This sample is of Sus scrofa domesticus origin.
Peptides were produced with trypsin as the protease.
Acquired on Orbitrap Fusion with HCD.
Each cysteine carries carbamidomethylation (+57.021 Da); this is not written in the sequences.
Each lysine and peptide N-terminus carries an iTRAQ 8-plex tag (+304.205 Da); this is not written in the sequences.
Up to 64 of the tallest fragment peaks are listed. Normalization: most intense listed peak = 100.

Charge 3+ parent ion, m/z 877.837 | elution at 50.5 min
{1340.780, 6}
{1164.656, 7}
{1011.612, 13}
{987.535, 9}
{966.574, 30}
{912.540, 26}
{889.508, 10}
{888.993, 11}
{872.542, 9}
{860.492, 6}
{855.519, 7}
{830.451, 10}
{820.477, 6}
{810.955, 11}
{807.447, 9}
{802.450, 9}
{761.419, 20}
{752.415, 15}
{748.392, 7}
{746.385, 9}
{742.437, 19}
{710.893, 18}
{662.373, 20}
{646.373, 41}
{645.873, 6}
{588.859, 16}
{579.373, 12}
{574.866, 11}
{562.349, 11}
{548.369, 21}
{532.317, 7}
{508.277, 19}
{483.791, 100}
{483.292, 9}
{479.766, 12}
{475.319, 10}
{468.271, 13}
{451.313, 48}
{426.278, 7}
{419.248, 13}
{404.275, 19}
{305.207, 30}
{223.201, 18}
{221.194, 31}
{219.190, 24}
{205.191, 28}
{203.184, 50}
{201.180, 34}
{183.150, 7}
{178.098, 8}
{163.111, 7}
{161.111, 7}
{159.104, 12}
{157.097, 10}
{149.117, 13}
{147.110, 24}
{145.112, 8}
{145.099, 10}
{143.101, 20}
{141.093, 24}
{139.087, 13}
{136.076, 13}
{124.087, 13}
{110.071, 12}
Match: NKDPLN(+0.98)ETVVGLYQK 99%
Intensity explained: 45%
Cleavages seen: 14 of 14
Neutral mass: 2630.489 Da
Peak assignments:
{1340.780, 6} y9
{1164.656, 7} ?
{1011.612, 13} y6
{987.535, 9} ?
{966.574, 30} b3
{912.540, 26} y5
{889.508, 10} ?
{888.993, 11} b11 2+
{872.542, 9} ?
{860.492, 6} b10 2+
{855.519, 7} y4
{830.451, 10} ?
{820.477, 6} ?
{810.955, 11} b9 2+
{807.447, 9} ?
{802.450, 9} b9-NH3 2+
{761.419, 20} b8 2+
{752.415, 15} b8-H2O 2+
{748.392, 7} ?
{746.385, 9} ?
{742.437, 19} y3
{710.893, 18} b7 2+
{662.373, 20} y9-NH3 2+
{646.373, 41} b6 2+
{645.873, 6} ?
{588.859, 16} b5 2+
{579.373, 12} y2
{574.866, 11} ?
{562.349, 11} y2-NH3
{548.369, 21} ?
{532.317, 7} b4 2+
{508.277, 19} ?
{483.791, 100} b3 2+
{483.292, 9} ?
{479.766, 12} ?
{475.319, 10} ?
{468.271, 13} ?
{451.313, 48} y1
{426.278, 7} b2 2+
{419.248, 13} b1
{404.275, 19} ?
{305.207, 30} ?
{223.201, 18} ?
{221.194, 31} ?
{219.190, 24} ?
{205.191, 28} ?
{203.184, 50} ?
{201.180, 34} ?
{183.150, 7} ?
{178.098, 8} ?
{163.111, 7} ?
{161.111, 7} ?
{159.104, 12} ?
{157.097, 10} internal VG
{149.117, 13} ?
{147.110, 24} ?
{145.112, 8} ?
{145.099, 10} ?
{143.101, 20} ?
{141.093, 24} ?
{139.087, 13} ?
{136.076, 13} imm. Y
{124.087, 13} ?
{110.071, 12} ?